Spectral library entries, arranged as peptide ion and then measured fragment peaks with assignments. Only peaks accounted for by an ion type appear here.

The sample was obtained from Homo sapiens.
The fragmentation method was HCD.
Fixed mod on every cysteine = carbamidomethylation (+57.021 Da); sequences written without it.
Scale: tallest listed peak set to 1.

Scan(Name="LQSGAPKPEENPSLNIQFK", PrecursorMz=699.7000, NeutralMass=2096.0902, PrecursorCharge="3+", peakList={120.080: (0.06, "immonium F"), 129.101: (0.59, "y1-18"), 147.112: (0.17, "y1"), 200.137: (0.07, "internal LN-28"), 201.121: (0.06, "internal SL"), 216.096: (0.08, "internal QS"), 225.121: (0.53, "b2-17"), 226.153: (1.00, "internal PK"), 228.132: (0.09, "internal LN"), 242.148: (0.82, "b2"), 294.179: (0.30, "y2"), 329.177: (0.11, "b3"), 404.222: (0.08, "y3-18"), 405.211: (0.09, "y3-17"), 422.239: (0.08, "y3"), 470.185: (0.18, "internal PEEN"), 473.766: (0.36, "y8(2+)"), 535.317: (0.09, "y4"), 649.357: (0.26, "y5"), 695.329: (0.22, "internal PKPEEN"), 708.351: (0.17, "y12(2+)"), 708.858: (0.19, "y12(2+) isotope"), 762.445: (0.30, "y6"), 820.932: (0.17, "y14(2+)"), 821.427: (0.21, "y14(2+) isotope"), 849.482: (0.21, "y7"), 884.955: (0.10, "y16(2+)"), 928.470: (0.79, "y17(2+)"), 946.525: (0.68, "y8"), 983.993: (0.06, "y18-17(2+)"), 1060.576: (0.08, "y9"), 1415.703: (0.63, "y12")})
Match probability: 0.99

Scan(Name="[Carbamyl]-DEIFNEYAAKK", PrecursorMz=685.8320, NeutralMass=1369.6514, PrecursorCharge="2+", peakList={120.081: (0.21, "immonium F"), 129.102: (0.96, "y1-18"), 130.086: (0.20, "y1-17"), 131.045: (0.19, "a1"), 136.076: (0.22, "immonium Y"), 147.113: (0.30, "y1"), 159.040: (0.69, "b1"), 200.139: (0.16, "internal AK"), 215.139: (0.19, "internal EI-28"), 243.134: (0.07, "internal EI"), 244.093: (0.13, "internal NE"), 257.197: (0.05, "y2-18"), 262.118: (0.12, "internal FN"), 270.072: (0.13, "b2-18"), 275.208: (0.27, "y2"), 288.083: (1.00, "b2"), 346.245: (0.24, "y3"), 373.172: (0.13, "a3"), 375.203: (0.05, "internal IFN"), 391.161: (0.20, "internal FNE"), 401.166: (0.30, "b3"), 407.156: (0.13, "internal NEY"), 417.282: (0.21, "y4"), 478.193: (0.15, "internal NEYA"), 485.753: (0.06, "y8(2+)"), 554.223: (0.06, "internal FNEY"), 580.345: (0.21, "y5"), 691.382: (0.06, "y6-18"), 709.388: (0.17, "y6"), 791.322: (0.05, "b6"), 806.405: (0.11, "y7-17"), 823.431: (0.52, "y7"), 953.475: (0.11, "y8-17"), 970.498: (0.92, "y8"), 1083.585: (0.10, "y9")})
Match probability: 0.99

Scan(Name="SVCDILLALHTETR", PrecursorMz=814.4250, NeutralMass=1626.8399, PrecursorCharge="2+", peakList={133.043: (0.19, "immonium C(cam)"), 159.112: (0.34, "a2"), 175.118: (0.17, "y1"), 187.107: (0.13, "b2"), 199.179: (0.05, "internal IL-28"), 227.174: (0.11, "internal IL"), 276.064: (0.59, "internal CD"), 276.166: (0.29, "y2"), 340.259: (0.05, "internal ILL"), 347.138: (0.04, "b3"), 389.148: (0.31, "internal CDI"), 444.152: (0.11, "b4-18"), 462.163: (0.47, "b4"), 502.232: (0.13, "internal CDIL"), 506.258: (0.19, "y4"), 527.305: (0.05, "y9(2+)"), 547.253: (0.14, "a5"), 557.241: (0.23, "b5-18"), 575.244: (0.10, "b5"), 643.313: (0.59, "y5"), 670.316: (0.11, "b6-18"), 688.325: (0.06, "b6"), 721.376: (0.28, "y12(2+)"), 756.395: (0.55, "y6"), 809.421: (0.05, "y7-18"), 827.435: (1.00, "y7"), 922.504: (0.03, "y8-18"), 940.519: (0.87, "y8"), 1053.603: (0.92, "y9"), 1166.687: (0.14, "y10"), 1441.744: (0.11, "y12")})
Match probability: 0.99